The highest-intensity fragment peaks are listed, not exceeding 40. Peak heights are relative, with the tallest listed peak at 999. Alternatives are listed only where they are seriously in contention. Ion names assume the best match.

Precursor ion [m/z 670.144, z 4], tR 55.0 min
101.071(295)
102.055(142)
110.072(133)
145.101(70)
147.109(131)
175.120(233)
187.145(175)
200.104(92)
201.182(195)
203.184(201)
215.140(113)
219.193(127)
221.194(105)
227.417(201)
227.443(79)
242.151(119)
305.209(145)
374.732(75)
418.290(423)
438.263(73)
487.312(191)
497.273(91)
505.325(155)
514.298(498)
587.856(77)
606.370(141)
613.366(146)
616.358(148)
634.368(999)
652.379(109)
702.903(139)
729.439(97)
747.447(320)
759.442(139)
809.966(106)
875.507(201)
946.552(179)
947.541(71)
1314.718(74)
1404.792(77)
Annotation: y1 +R = 175.120, y4 +PLE = 514.298, y5 +V = 613.366, y7++ +EK[iTRAQ8plex] = 587.856, y8++ +E = 652.379, y9 +T = 1404.792, y9++ = 702.903, y10++ +L = 759.442, y11++ +T = 809.966, b1 +[iTRAQ8plex]-L = 418.290, b2 +S = 505.325, b3 +E = 634.368, b4 +I = 747.447, b5 +Q = 875.507, b6 +A = 946.552, y4-NH3 = 497.273, b2-H2O = 487.312, b3-H2O = 616.358, b4-H2O = 729.439, a3 = 606.370, int. LT-CO = 187.145, int. QA = 200.104, int. LT = 215.140, Q immonium = 101.071, E immonium = 102.055, tag ion = 305.209
First choice: [iTRAQ8plex]-LSEIQALTLTEEK[iTRAQ8plex]VPLER (near certain)
Elemental formula: C105[13C]14H205N29[15N]2O37 | Calculated mass: 2676.5523 Da | Explained intensity: 77% | Bond coverage: 14 of 17 | Observed mass: 2676.547 Da

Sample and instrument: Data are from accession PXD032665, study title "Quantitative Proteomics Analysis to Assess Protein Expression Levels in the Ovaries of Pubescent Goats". The sample originates from Capra hircus. Sample details: strain: Anhui white goat; material: ovary; itraq mix: prepubertal and pubertal ovaries. enzyme=trypsin. The instrument in this experiment was Q Exactive HF.